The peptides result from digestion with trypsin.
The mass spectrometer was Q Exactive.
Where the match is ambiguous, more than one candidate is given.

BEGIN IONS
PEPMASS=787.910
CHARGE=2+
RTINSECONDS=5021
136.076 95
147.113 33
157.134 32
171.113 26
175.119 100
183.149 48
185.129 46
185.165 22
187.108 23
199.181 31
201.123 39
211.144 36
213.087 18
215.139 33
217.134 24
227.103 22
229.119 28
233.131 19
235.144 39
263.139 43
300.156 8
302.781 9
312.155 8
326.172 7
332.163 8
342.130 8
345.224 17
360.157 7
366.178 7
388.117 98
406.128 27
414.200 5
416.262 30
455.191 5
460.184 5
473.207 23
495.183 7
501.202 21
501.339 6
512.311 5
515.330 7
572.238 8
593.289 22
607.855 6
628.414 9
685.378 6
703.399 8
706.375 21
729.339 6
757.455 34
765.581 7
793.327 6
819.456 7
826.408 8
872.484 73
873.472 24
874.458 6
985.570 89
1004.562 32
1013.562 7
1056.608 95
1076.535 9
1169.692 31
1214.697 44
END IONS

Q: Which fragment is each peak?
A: 175.119 (y1), 345.224 (y3), 416.262 (y4), 515.330 (y5), 628.414 (y6), 757.455 (y7), 872.484 (y8), 985.570 (y9), 1056.608 (y10), 1169.692 (y11), 406.128 (b3), 342.130 (b3-CH4SO), 388.117 (b3-H2O), 501.202 (b4-H2O), 572.238 (b5-H2O), 300.156 (internal-ALD), 332.163 (internal-M(+15.99)IA)

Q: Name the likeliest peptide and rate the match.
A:
  EEM(+15.99)IALDELVAGIR	firm

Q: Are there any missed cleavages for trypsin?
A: Count: 0.